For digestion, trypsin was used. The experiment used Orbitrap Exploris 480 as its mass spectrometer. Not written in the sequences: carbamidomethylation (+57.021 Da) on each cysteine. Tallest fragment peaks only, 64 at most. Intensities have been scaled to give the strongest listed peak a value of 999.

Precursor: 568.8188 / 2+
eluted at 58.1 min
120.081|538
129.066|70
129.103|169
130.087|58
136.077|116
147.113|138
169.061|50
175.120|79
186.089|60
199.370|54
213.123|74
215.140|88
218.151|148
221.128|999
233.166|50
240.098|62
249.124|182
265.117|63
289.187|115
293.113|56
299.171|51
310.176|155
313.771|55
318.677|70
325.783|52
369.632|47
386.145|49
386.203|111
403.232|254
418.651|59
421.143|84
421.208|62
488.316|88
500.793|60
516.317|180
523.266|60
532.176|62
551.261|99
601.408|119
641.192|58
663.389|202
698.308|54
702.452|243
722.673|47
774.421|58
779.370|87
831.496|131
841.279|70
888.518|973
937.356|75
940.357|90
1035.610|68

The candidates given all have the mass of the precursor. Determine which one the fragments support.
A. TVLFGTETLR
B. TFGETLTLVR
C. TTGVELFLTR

Answer: B

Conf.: 0.99
Peaks accounted for: 221.128 a2 | 888.518 y8 | 120.081 Imm-F | 702.452 y6 | 249.124 b2 | 831.496 y7 | 601.408 y5 | 215.140 int TL | 488.316 y4 | 175.120 y1